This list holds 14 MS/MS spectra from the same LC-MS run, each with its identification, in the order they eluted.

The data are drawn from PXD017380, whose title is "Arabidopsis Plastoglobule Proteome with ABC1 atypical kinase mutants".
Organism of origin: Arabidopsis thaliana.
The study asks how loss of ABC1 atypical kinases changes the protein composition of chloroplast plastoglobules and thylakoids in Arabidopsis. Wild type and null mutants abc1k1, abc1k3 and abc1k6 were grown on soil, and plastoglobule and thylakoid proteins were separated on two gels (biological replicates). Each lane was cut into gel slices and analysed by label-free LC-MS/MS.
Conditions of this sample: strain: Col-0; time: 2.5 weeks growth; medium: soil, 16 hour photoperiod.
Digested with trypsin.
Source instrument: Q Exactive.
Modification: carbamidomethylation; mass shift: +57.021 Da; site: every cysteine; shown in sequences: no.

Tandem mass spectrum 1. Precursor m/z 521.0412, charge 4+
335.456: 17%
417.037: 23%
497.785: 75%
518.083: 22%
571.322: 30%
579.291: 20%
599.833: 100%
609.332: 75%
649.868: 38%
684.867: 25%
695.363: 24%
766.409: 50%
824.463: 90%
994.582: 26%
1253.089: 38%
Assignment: EATSKPVAVGFGISKPEHVK
ID confidence: 0.90
Competing matches: nothing close
Monoisotopic mass: 2080.1317 Da | Error: +1.9 ppm | Cleavages seen: 5 of 19 | Measured neutral mass: 2080.136 Da | Residues whose order the peaks leave open: E1-V9, G12-I13, S14-K15, P16-K20
Marked peaks:
- y9++, 497.785
- y10++, 571.322
- y11++, 599.833
- y5+, 609.332
- b7-H2O+, 695.363
- b8-H2O+, 766.409
- y7+, 824.463
- y9+, 994.582

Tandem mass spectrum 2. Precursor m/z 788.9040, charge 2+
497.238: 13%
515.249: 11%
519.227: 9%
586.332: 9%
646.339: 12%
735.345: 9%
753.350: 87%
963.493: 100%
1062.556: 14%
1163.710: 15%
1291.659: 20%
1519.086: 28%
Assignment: EGVTGAVPIPHADEGK
ID confidence: 0.90
Competing matches: nothing close
Monoisotopic mass: 1575.7893 Da | Error: +2.6 ppm | Cleavages seen: 4 of 15 | Measured neutral mass: 1575.793 Da | Residues whose order the peaks leave open: E1-V3, T4-A6, P8-I9, P10-K16
Marked peaks:
- b6-H2O+, 497.238
- b6+, 515.249
- y13++, 646.339
- y7-H2O+, 735.345
- y7+, 753.350
- y9+, 963.493
- y10+, 1062.556
- y13+, 1291.659

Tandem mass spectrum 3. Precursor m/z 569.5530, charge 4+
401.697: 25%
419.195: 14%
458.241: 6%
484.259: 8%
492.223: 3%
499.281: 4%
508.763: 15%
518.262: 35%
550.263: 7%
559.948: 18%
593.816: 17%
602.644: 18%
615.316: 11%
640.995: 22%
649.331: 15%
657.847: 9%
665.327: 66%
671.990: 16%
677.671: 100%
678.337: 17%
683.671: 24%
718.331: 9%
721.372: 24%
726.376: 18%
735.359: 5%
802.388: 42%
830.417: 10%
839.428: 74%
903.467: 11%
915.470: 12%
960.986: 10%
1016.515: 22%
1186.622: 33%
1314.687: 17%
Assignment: LLQDKPEHQGLTLHFVEDR
ID confidence: 0.99
Competing matches: nothing close
Monoisotopic mass: 2274.1757 Da | Error: +3.2 ppm | Cleavages seen: 14 of 18 | Protein: Ribosomal RNA small subunit methyltransferase G (At2g45990, A0A178W200) | Organism: Arabidopsis thaliana | Measured neutral mass: 2274.183 Da | Residues whose order the peaks leave open: P6-E7, G10-L11, E17-R19
Marked peaks:
- y6++, 401.697
- y3+, 419.195
- y7++, 458.241
- internal-PEHQ, 492.223
- y8++, 508.763
- y4+, 518.262
- y14+++, 559.948
- y10++, 593.816
- y15+++, 602.644
- y16+++, 640.995
- y11-NH3++, 649.331
- y11++, 657.847
- y5+, 665.327
- y17+++, 683.671
- y18+++, 721.372
- y12++, 726.376
- y6+, 802.388
- y14-H2O++, 830.417
- y14++, 839.428
- y15++, 903.467
- y7+, 915.470
- y16++, 960.986
- y8+, 1016.515
- y10+, 1186.622
- y11+, 1314.687

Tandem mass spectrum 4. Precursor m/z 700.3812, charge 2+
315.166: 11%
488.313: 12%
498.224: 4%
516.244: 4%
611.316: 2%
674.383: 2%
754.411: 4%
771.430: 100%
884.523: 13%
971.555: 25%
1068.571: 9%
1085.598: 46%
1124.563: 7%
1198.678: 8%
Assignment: NSLNSLPADSLLR
ID confidence: 0.99
Competing matches: nothing close
Monoisotopic mass: 1398.7467 Da | Error: +0.8 ppm | Cleavages seen: 7 of 12 | Measured neutral mass: 1398.748 Da | Residues whose order the peaks leave open: N1-S2, A8-D9, S10-R13
Marked peaks:
- b3+, 315.166
- y4+, 488.313
- b5-H2O+, 498.224
- b5+, 516.244
- b6-H2O+, 611.316
- y6+, 674.383
- y7-NH3+, 754.411
- y7+, 771.430
- y8+, 884.523
- y9+, 971.555
- y10-NH3+, 1068.571
- y10+, 1085.598
- y11+, 1198.678

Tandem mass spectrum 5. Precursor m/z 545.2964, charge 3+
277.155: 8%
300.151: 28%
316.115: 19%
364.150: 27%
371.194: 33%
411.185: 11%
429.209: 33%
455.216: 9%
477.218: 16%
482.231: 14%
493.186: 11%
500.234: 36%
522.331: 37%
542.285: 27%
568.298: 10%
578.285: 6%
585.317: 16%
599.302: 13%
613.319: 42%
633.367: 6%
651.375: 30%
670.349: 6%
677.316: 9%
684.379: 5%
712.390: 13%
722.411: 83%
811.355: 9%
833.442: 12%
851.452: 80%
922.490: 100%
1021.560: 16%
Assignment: LEDALAVAEAEYLVK
ID confidence: 0.99
Competing matches: nothing close
Monoisotopic mass: 1632.8611 Da | Error: +3.9 ppm | Cleavages seen: 7 of 14 | Measured neutral mass: 1632.867 Da | Residues whose order the peaks leave open: L1-L5, Y12-K15
Marked peaks:
- internal-YL, 277.155
- internal-EDA, 316.115
- internal-AEY, 364.150
- internal-DALA, 371.194
- b4-H2O+, 411.185
- y4+, 522.331
- b5+, 542.285
- b6+, 613.319
- y5-H2O+, 633.367
- y5+, 651.375
- b7+, 712.390
- y6+, 722.411
- y7-H2O+, 833.442
- y7+, 851.452
- y8+, 922.490
- y9+, 1021.560

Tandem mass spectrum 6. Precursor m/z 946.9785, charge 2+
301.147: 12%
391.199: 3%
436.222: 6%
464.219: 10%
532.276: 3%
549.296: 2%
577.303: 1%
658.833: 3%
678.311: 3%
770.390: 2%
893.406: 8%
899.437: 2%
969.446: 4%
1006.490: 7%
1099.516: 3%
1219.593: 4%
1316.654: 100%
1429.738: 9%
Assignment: SVNYLPNVLSQMEAEAK
ID confidence: 0.90
Competing matches: nothing close
Monoisotopic mass: 1891.9350 Da | Error: +4.0 ppm | Cleavages seen: 7 of 16 | Measured neutral mass: 1891.942 Da | Residues whose order the peaks leave open: S1-N3, N7-V8, S10-Q11, M12-K17
Marked peaks:
- b3+, 301.147
- internal-NYL, 391.199
- a4+, 436.222
- b4+, 464.219
- b5+, 577.303
- y12++, 658.833
- y6+, 678.311
- b7-H2O+, 770.390
- y8+, 893.406
- y9+, 1006.490
- y11+, 1219.593
- y12+, 1316.654
- y13+, 1429.738

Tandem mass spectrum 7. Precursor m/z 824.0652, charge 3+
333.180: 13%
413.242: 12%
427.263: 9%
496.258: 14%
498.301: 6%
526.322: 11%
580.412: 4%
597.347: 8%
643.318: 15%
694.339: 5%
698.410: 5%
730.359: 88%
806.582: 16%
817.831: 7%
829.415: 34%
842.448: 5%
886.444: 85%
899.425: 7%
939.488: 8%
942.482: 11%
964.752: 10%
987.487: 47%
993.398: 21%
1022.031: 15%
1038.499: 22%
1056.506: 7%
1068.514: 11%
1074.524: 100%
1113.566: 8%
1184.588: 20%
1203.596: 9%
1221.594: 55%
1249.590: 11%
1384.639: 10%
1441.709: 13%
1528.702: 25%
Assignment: VVDVLATDESGYFSTGVSFYGTR
ID confidence: 0.99
Competing matches: nothing close
Monoisotopic mass: 2469.1700 Da | Error: +1.5 ppm | Cleavages seen: 13 of 22 | Measured neutral mass: 2469.174 Da | Residues whose order the peaks leave open: V1-V4, A6-T7, D8-E9, S10-G11, Y20-R23
Marked peaks:
- b4+, 413.242
- y4+, 496.258
- b5+, 526.322
- y5+, 643.318
- b7+, 698.410
- y6+, 730.359
- y7+, 829.415
- y8+, 886.444
- b9+, 942.482
- y9+, 987.487
- y10-H2O+, 1056.506
- b11-H2O+, 1068.514
- y10+, 1074.524
- y11-H2O+, 1203.596
- y11+, 1221.594
- b12+, 1249.590
- y12+, 1384.639
- y14+, 1528.702

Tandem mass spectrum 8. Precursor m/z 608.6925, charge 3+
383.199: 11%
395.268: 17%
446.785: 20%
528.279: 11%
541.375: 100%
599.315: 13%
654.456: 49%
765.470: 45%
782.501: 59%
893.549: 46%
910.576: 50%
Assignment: SALGQAATTLQQLPALIK
ID confidence: 0.90
Competing matches: nothing close
Monoisotopic mass: 1823.0516 Da | Error: +2.2 ppm | Cleavages seen: 5 of 17 | Measured neutral mass: 1823.056 Da | Residues whose order the peaks leave open: S1-A6, T8-L10, P14-K18
Marked peaks:
- internal-LPAL, 395.268
- b6+, 528.279
- y5+, 541.375
- b7+, 599.315
- y6+, 654.456
- y8-NH3+, 893.549
- y8+, 910.576

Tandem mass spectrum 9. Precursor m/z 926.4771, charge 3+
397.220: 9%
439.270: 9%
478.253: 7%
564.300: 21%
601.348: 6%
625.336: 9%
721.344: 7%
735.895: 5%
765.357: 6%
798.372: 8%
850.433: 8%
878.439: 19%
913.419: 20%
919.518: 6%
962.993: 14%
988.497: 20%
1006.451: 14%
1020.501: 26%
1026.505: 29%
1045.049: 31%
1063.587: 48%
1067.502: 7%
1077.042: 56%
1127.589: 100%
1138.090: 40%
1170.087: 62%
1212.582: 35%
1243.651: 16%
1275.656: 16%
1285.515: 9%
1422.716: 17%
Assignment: IDPLWLDTAARPWDPPLVQDGM(+15.99)VR
ID confidence: 0.90
Competing matches: nothing close
Monoisotopic mass: 2776.4007 Da | Error: +3.2 ppm | Cleavages seen: 7 of 23 | Measured neutral mass: 2776.409 Da | Residues whose order the peaks leave open: I1-L4, T8-D14, P15-V18, Q19-D20, G21-R24
Marked peaks:
- y4+, 478.253
- y10++, 564.300
- b5+, 625.336
- y6+, 721.344
- y17++, 962.993
- y18++, 1020.501
- y19-CH4SO++, 1045.049
- y10-CH4SO+, 1063.587
- y19++, 1077.042
- y10+, 1127.589
- y20-CH4SO++, 1138.090
- y20++, 1170.087

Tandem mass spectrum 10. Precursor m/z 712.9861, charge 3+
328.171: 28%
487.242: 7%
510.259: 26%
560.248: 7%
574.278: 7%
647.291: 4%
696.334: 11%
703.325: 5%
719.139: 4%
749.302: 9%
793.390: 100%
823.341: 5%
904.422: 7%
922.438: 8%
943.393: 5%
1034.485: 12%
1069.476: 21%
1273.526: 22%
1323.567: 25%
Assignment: DLVFFQNGM(+15.99)M(+15.99)EPWFESK
ID confidence: 0.90
Competing matches: nothing close
Monoisotopic mass: 2135.9333 Da | Error: +1.5 ppm | Cleavages seen: 6 of 16 | Measured neutral mass: 2135.936 Da | Residues whose order the peaks leave open: D1-N7, G8-M9, F14-K17
Marked peaks:
- y4+, 510.259
- internal-EPWF, 560.248
- y5+, 696.334
- y12-H2O++, 749.302
- y6+, 793.390
- y13-NH3++, 823.341
- b8-NH3+, 904.422
- y7+, 922.438
- y8+, 1069.476
- y10+, 1273.526
- y11-CH4SO+, 1323.567

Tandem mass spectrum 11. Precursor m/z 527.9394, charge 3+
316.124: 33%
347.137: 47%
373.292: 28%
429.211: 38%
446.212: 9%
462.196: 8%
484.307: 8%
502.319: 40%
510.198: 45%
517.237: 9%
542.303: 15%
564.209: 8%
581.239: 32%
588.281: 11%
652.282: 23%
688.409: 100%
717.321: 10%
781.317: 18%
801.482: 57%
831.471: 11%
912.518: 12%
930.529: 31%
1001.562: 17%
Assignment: M(+15.99)AQYAAELWELLK
ID confidence: 0.99
Competing matches: nothing close
Monoisotopic mass: 1580.7909 Da | Error: +3.5 ppm | Cleavages seen: 7 of 12 | Measured neutral mass: 1580.796 Da | Residues whose order the peaks leave open: M1-Q3, E10-K13
Marked peaks:
- b3+, 347.137
- internal-ELW, 429.211
- y4-H2O+, 484.307
- y4+, 502.319
- b4+, 510.198
- b5-CH4SO+, 517.237
- b5-NH3+, 564.209
- b5+, 581.239
- b6+, 652.282
- y5+, 688.409
- b7-CH4SO+, 717.321
- b7+, 781.317
- y6+, 801.482
- y7-H2O+, 912.518
- y7+, 930.529
- y8+, 1001.562

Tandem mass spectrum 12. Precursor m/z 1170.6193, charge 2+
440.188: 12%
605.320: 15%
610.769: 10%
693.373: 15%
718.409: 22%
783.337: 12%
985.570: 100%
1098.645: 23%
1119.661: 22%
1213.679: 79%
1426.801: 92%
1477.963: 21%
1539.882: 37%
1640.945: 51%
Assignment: EVDGGLETLNVDLPAVITTDLR
ID confidence: 0.90
Competing matches: nothing close
Monoisotopic mass: 2339.2220 Da | Error: +0.9 ppm | Cleavages seen: 8 of 21 | Measured neutral mass: 2339.224 Da | Residues whose order the peaks leave open: E1-E7, N10-V11, P14-V16, T18-R22
Marked peaks:
- y5+, 605.320
- y6+, 718.409
- b8-H2O+, 783.337
- y9+, 985.570
- y10+, 1098.645
- y11+, 1213.679
- y13+, 1426.801
- y14+, 1539.882
- y15+, 1640.945

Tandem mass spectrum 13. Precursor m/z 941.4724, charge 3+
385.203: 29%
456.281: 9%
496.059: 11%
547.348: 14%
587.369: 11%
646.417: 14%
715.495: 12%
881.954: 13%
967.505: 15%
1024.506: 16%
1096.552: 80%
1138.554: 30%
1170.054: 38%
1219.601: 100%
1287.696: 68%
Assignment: GDVIVM(+15.99)GSDGLFDNVFDHEIVSIVTK
ID confidence: 0.90
Competing matches: nothing close
Monoisotopic mass: 2821.3844 Da | Error: +3.9 ppm | Cleavages seen: 8 of 25 | Measured neutral mass: 2821.395 Da | Residues whose order the peaks leave open: G1-I4, G7-S8, D9-L11, F12-V15, F16-I20, S22-K26
Marked peaks:
- b4+, 385.203
- y5+, 547.348
- y6+, 646.417
- y15++, 881.954
- y18++, 1024.506
- y20++, 1096.552
- y21++, 1170.054
- y22++, 1219.601
- y11+, 1287.696

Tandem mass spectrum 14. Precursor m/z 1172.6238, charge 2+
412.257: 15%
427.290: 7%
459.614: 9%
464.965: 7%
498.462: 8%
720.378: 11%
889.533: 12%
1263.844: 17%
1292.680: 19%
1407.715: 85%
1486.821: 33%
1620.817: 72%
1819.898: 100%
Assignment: GLAVAIAQNVDTGAVLMQGFVNR
ID confidence: 0.90
Competing matches: nothing close
Monoisotopic mass: 2343.2369 Da | Error: -1.6 ppm | Cleavages seen: 6 of 22 | Measured neutral mass: 2343.233 Da | Residues whose order the peaks leave open: G1-A5, A7-Q8, N9-V10, T12-M17, Q18-R23
Marked peaks:
- b5+, 412.257
- y6+, 720.378
- y12+, 1292.680
- y13+, 1407.715
- y15+, 1620.817
- y17+, 1819.898